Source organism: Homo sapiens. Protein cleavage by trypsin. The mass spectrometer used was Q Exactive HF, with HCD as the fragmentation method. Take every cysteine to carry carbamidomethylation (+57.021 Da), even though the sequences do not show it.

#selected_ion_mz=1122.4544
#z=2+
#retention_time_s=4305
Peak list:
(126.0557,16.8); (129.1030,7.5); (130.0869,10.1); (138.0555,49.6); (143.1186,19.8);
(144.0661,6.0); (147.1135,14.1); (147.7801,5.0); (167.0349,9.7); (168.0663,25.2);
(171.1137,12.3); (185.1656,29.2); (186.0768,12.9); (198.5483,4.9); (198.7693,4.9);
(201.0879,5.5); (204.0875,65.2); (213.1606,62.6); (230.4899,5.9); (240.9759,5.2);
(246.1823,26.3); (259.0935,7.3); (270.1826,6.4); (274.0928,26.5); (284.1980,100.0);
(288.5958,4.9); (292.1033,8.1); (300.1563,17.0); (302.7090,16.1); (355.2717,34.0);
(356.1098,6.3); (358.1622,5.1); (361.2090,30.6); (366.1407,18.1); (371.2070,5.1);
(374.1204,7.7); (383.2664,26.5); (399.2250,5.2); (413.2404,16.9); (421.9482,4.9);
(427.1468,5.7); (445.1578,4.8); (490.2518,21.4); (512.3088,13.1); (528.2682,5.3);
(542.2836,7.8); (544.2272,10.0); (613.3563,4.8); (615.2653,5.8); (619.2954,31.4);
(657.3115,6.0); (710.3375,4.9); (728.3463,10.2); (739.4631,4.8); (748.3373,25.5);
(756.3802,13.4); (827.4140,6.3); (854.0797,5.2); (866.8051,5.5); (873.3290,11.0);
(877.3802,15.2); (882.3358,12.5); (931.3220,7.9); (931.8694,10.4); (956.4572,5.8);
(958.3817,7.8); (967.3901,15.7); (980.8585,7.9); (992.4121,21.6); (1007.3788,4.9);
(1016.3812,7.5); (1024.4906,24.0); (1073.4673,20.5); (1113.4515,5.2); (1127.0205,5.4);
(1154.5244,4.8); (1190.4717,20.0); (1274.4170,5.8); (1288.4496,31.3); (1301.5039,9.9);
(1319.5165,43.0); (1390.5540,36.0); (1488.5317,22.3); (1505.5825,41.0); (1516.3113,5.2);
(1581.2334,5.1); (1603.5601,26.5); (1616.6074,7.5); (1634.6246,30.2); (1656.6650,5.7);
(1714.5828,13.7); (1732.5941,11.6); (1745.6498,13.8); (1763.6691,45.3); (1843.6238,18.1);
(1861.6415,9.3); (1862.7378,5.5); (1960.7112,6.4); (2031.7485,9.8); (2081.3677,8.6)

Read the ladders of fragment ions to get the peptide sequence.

A precursor at m/z 1122.4544 with charge 2+ means a neutral mass of 2242.894 Da.

The y ions, taken from the C-terminus, build up from water plus a proton (19.018):
y1 147.1135: +128.0957 = K
y2 246.1823: +99.0688 = V
y3 361.2090: +115.0267 = D
y4 490.2518: +129.0428 = E
y5 619.2954: +129.0436 = E
y6 748.3373: +129.0419 = E
y7 877.3802: +129.0429 = E
y8 992.4121: +115.0319 = D
y 1288.4496: +296.0375 = residues not identified by this step
y 1488.5317: +200.0821 = a gap (could be A + E, in either order)
y 1603.5601: +115.0284 = D
y 1732.5941: +129.0340 = E
y 1861.6415: +129.0474 = E
y 1960.7112: +99.0697 = V
y 2031.7485: +71.0373 = A
Last y ion to whole peptide (MH+): 212.15 = a gap (could be L/I + V, in either order)

Reading from the N-terminal end, the b series starts at a proton (1.007):
b2 213.1606: +212.1533 = a gap (could be L/I + V, in either order)
b3 284.1980: +71.0374 = A
b4 383.2664: +99.0684 = V
b5 512.3088: +129.0424 = E
b7 756.3802: +244.0714 = a gap (could be D + E, or M(+15.99) + P, in either order)
b8 827.4140: +71.0338 = A
b9 956.4572: +129.0432 = E

Reading, N- to C-terminus: (212.1533 Da)AVEEDAE(296.0375 Da)DEEEEDVK (unresolved stretches are given as masses).

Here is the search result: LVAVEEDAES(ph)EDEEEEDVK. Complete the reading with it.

212.1533: LV, 212.152 by calculation
296.0375: S(ph)E, 296.041 by calculation
Whole peptide: calculated 2242.889 Da, measured 2242.894.

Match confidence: 99%
Explained peaks: 129.1030 (y1-H2O), 130.0869 (y1-NH3), 143.1186 (int VA-CO), 147.1135 (y1), 171.1137 (int VA), 185.1656 (a2), 201.0879 (int AE), 213.1606 (b2), 246.1823 (y2), 259.0935 (int EE), 270.1826 (int VAV), 284.1980 (b3), 300.1563 (int AVE), 355.2717 (a4), 356.1098 (int EED-H2O), 358.1622 (int VEE), 361.2090 (y3), 374.1204 (int EED), 383.2664 (b4), 399.2250 (int VAVE), 445.1578 (int EEDA), 490.2518 (y4), 512.3088 (b5), 619.2954 (y5), 748.3373 (y6), 756.3802 (b7), 827.4140 (b8), 866.8051 (y14²⁺), 877.3802 (y7), 882.3358 (y15-H3PO4²⁺), 931.3220 (y15²⁺), 931.8694 (y16-H3PO4²⁺), 956.4572 (b9), 967.3901 (y17-H3PO4²⁺), 980.8585 (y16²⁺), 992.4121 (y8), 1007.3788 (y17-H2O²⁺), 1016.3812 (y17²⁺), 1073.4673 (prec-H3PO4²⁺), 1113.4515 (prec-H2O²⁺), 1154.5244 (b11-H3PO4), 1190.4717 (y10-H3PO4), 1288.4496 (y10), 1319.5165 (y11-H3PO4), 1390.5540 (y12-H3PO4), 1488.5317 (y12), 1505.5825 (y13-H3PO4), 1603.5601 (y13), 1634.6246 (y14-H3PO4), 1656.6650 (b15-H3PO4), 1714.5828 (y14-H2O), 1732.5941 (y14), 1763.6691 (y15-H3PO4), 1843.6238 (y15-H2O), 1861.6415 (y15), 1862.7378 (y16-H3PO4), 1960.7112 (y16), 2031.7485 (y17)